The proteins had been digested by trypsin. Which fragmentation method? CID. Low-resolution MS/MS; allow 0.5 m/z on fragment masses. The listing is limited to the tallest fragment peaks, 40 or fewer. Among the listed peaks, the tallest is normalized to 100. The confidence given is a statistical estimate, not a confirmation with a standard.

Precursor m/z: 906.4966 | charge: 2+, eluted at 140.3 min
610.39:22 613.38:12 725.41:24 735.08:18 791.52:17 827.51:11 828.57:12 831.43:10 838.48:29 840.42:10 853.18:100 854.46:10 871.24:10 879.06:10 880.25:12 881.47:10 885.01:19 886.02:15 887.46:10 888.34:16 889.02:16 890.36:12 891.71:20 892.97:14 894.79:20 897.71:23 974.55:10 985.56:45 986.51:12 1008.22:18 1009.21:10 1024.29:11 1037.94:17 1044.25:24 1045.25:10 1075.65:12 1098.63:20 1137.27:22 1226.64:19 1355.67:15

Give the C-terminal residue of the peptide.
The residue is arginine (R).

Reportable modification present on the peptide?
None.

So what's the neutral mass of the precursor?
1810.979 Da, i.e. (m/z − 1.00728) × 2.

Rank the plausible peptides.
MVLLEQLFLDHNALR
Assignment confidence: 99%

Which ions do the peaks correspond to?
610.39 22 y(5)
613.38 12 unknown
725.41 24 y(6)
735.08 18 y(12)^2+
791.52 17 y(13)^2+
827.51 11 b(7)
828.57 12 unknown
831.43 10 unknown
838.48 29 y(7)
840.42 10 unknown
853.18 100 unknown
854.46 10 unknown
871.24 10 unknown
879.06 10 unknown
880.25 12 unknown
881.47 10 unknown
885.01 19 unknown
886.02 15 unknown
887.46 10 unknown
888.34 16 unknown
889.02 16 unknown
890.36 12 unknown
891.71 20 unknown
892.97 14 unknown
894.79 20 unknown
897.71 23 precursor-H2O^2+
974.55 10 b(8)
985.56 45 y(8)
986.51 12 y(8) isotope
1008.22 18 unknown
1009.21 10 unknown
1024.29 11 unknown
1037.94 17 unknown
1044.25 24 unknown
1045.25 10 unknown
1075.65 12 unknown
1098.63 20 y(9)
1137.27 22 unknown
1226.64 19 y(10)
1355.67 15 y(11)

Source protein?
Platelet glycoprotein V (GP5, P40197), residues 121 to 135.

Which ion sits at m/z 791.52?
The m/z 791.52 peak is y(13)^2+, meaning the last 13 residues (LLEQLFLDHNALR), charge 2+.

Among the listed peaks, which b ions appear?
b7 and b8.